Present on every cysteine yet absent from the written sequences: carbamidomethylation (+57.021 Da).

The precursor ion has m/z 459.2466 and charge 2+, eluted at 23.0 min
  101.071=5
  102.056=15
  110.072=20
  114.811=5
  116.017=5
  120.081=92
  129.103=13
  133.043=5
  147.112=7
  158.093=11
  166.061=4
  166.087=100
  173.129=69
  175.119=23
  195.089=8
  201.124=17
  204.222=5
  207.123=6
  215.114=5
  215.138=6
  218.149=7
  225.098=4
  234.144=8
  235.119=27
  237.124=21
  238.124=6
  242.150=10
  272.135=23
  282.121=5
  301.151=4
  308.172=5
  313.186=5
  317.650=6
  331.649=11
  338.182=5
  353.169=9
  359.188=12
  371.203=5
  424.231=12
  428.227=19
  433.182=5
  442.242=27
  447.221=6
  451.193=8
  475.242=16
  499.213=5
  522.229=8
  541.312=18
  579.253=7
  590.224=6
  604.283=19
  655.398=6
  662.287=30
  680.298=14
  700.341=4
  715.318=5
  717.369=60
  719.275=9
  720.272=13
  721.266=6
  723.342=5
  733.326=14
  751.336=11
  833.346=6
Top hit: TVLEHYR (prob. 0.99)
Elemental formula: C41H64N12O12 | Mass error: +2.2 ppm | Explained intensity: 29% | Cleavages seen: 5 of 6 | Source protein: Myosin-binding protein C, cardiac-type (MYBPC3, Q14896) | Protein positions: 1114-1120 | Organism: Homo sapiens | Observed mass: 916.479 Da | Residues the ladder does not order: T1-V2
Fragment ions: 102.056 -> imm. E; 110.072 -> imm. H; 158.093 -> y1-NH3; 173.129 -> a2; 175.119 -> y1; 201.124 -> b2; 338.182 -> y2; 359.188 -> y5++; 475.242 -> y3; 604.283 -> y4; 700.341 -> y5-NH3; 717.369 -> y5

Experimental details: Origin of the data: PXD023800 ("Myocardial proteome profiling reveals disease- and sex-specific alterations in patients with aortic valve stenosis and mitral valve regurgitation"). The sample analysed here came from Homo sapiens. Left ventricular myocardial biopsies from patients with aortic valve stenosis, mitral valve regurgitation and healthy donor hearts were profiled by label-free proteomics to find disease- and sex-specific protein changes. Individual samples were measured on an Orbitrap Fusion, and a pooled reference peptide mix from all groups was measured on a Q Exactive HF-X. The sample: run type: pooled QC; method: Q Exactive HF-X, label-free data-dependent acquisition, unfractionated. The proteins had been digested by trypsin. Fragmentation by HCD.